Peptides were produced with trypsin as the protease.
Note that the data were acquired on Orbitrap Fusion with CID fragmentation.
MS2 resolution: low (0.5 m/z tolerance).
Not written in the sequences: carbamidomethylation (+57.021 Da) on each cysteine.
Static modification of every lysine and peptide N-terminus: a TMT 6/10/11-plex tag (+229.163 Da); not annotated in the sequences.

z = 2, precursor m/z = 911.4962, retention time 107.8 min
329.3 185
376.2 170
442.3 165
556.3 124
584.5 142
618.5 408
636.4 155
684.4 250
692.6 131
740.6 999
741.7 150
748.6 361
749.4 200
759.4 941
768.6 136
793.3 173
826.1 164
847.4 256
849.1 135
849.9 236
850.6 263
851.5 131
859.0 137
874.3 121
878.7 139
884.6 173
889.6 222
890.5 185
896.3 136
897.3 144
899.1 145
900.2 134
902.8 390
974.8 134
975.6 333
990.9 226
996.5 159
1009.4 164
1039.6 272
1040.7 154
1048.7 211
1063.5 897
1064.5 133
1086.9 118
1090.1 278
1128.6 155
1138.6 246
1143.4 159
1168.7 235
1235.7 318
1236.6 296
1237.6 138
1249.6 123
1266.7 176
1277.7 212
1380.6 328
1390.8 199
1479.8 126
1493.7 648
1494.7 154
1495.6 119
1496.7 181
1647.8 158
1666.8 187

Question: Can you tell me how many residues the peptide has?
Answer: 13 residues long.

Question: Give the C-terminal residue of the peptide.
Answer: It is arginine (R).

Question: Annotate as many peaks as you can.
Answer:
b1	329.3
b2	442.3
b3	556.3
b4	684.4
y6	759.4
b5	847.4
y7	874.3
parent-H2O²⁺	902.8
y8	975.6
b7	1063.5
b7 iso1	1064.5
y9	1138.6
y10-NH3	1249.6
y10	1266.7
b9	1277.7
y11	1380.6
b10	1390.8
y12	1493.7
y12 iso1	1494.7
b12	1647.8

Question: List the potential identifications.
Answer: VLNQYTDTIIQER - 0.99

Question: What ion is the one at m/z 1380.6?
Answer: At m/z 1380.6: y11, corresponding to the last 11 residues (NQYTDTIIQER), charge 1+.

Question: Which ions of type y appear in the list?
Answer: y6, y7, y8, y9, y10, y11 and y12.

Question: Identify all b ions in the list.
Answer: b1, b2, b3, b4, b5, b7, b9, b10 and b12.

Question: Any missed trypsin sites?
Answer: None.